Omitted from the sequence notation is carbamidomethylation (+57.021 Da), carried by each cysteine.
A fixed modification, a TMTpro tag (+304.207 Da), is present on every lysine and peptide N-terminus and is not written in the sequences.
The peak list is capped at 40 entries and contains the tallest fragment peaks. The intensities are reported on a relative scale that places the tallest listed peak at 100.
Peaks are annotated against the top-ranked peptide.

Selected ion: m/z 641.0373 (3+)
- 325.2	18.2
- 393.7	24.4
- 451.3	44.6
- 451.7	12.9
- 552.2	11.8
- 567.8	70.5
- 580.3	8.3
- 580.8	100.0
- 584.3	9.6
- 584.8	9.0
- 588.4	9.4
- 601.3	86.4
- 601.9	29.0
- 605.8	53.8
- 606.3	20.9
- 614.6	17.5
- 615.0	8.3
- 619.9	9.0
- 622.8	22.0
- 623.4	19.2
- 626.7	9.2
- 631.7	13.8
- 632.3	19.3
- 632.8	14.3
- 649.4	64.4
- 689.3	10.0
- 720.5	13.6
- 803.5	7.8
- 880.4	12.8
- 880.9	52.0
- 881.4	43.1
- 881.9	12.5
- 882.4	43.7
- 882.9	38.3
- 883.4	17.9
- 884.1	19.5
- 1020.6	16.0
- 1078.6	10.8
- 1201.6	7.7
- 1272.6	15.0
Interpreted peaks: 451.3: y1 +K; 552.2: y2 +T; 649.4: y3 +P; 325.2: y3^2; 720.5: y4 +A; 1020.6: y7 +TAQ; 393.7: b4^2; 1201.6: b8; 601.3: b8^2; 1272.6: b9 +A; 632.3: y3-NH3
Assignment: LRPDDTAQAPTK
Reliability: secure, 99%
Runners-up: nothing close
Modified residues: only the fixed ones
Formula: C71[13C]14H143N19[15N]4O26
Precursor mass error: -1.3 ppm
Explained intensity: 31%
Backbone bonds with an ion: 6 of 11
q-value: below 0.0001
Stretches of unproven order: L1-D4, T6-Q8

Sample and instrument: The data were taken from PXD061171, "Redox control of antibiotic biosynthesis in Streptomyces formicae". The sample under study is from Streptomyces formicae. Recorded for this sample: material: whole-cell biomass; medium: SFM agar; time: 5 days growth. Digest: trypsin. Fragmentation was carried out by CID, with Orbitrap Eclipse as the instrument. Fragment masses are of low resolution, good to about 0.5 m/z.